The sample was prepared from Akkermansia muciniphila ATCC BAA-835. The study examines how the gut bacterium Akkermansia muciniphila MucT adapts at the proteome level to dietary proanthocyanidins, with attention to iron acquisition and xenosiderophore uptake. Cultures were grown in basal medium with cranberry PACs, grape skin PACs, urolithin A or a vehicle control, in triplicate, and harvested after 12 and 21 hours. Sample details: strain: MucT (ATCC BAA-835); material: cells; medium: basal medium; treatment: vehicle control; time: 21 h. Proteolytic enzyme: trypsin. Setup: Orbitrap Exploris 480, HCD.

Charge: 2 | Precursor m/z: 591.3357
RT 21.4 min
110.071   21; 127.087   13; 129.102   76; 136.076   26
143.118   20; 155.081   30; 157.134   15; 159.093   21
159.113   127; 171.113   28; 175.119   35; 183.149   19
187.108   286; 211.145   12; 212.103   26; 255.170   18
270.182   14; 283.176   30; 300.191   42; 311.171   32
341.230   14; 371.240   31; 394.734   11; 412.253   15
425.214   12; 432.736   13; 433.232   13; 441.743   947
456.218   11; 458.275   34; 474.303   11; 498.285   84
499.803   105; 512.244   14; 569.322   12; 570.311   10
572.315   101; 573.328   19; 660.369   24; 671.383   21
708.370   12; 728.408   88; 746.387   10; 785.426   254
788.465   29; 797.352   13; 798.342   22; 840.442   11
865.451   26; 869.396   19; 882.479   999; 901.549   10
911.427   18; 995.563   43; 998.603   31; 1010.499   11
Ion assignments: 175.119 (y1 +R); 371.240 (y3 +PV); 458.275 (y4 +S); 572.315 (y5 +N); 671.383 (y6 +V); 728.408 (y7 +G); 785.426 (y8 +G); 882.479 (y9 +P); 441.743 (y9++); 995.563 (y10 +I); 498.285 (y10++); 187.108 (b2 +SV); 300.191 (b3 +I); 865.451 (y9-NH3); 432.736 (y9-H2O++); 433.232 (y9-NH3++); 159.113 (a2); 127.087 (int(PG-CO)); 155.081 (int(PG)); 183.149 (int(IP-CO)); 211.145 (int(IP)); 212.103 (int(PGG)); 311.171 (int(PGGV)); 425.214 (int(PGGVN)); 512.244 (int(PGGVNS))
Interpretation: SVIPGGVNSPVR
Probability correct: 99%
PTMs: none; Theoretical neutral mass: 1180.6564 Da; Error: +0.4 ppm; Share of listed intensity explained: 83%; Cleavages seen: 9 of 11; Protein's organism: Akkermansia muciniphila
Probable second peptide in the scan: ALPLKADSIVR (2+, m/z 591.86): 474.303 (y4); 660.369 (y6); 788.465 (y7); 901.549 (y8); 998.603 (y9)